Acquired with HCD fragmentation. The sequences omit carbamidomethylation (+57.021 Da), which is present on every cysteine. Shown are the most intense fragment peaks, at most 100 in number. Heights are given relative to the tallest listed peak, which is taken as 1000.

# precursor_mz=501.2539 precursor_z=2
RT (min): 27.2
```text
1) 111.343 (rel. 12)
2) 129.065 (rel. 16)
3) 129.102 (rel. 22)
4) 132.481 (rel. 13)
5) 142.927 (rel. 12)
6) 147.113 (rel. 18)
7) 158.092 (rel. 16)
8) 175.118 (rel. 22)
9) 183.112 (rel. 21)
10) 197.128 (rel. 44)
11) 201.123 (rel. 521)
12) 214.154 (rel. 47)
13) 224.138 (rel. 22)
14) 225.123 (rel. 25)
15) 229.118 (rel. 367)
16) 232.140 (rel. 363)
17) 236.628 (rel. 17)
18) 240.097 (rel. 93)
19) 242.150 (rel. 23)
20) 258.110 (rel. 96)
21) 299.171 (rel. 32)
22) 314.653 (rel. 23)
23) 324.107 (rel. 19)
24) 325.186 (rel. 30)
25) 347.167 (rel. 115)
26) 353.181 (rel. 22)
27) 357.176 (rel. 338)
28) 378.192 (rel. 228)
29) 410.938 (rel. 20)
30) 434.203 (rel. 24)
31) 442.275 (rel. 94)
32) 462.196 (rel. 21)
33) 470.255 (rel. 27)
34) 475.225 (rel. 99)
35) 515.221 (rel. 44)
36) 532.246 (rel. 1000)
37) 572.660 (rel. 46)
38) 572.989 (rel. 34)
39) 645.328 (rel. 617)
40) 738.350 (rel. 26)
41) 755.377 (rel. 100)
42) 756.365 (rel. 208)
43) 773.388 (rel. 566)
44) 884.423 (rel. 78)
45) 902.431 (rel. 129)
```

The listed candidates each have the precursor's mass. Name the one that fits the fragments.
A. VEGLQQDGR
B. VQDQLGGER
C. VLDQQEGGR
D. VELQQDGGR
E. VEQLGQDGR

Option E. Ion matches (b and y): 7 for A, 2 for B, 3 for C, 7 for D and 11 for E.

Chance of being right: 0.99
Peak identities: y1-NH3+ (158.092); y1+ (175.118); a2+ (201.123); internal-QL-CO (214.154); b2+ (229.118); y2+ (232.140); internal-QL (242.150); y5-NH3++ (258.110); internal-QLG (299.171); y6-NH3++ (314.653); y3+ (347.167); b3+ (357.176); y7-H2O++ (378.192); b4+ (470.255); y4+ (475.225); y5-NH3+ (515.221); y5+ (532.246); y6+ (645.328); y7-H2O+ (755.377); y7-NH3+ (756.365); y7+ (773.388); y8-H2O+ (884.423); y8+ (902.431)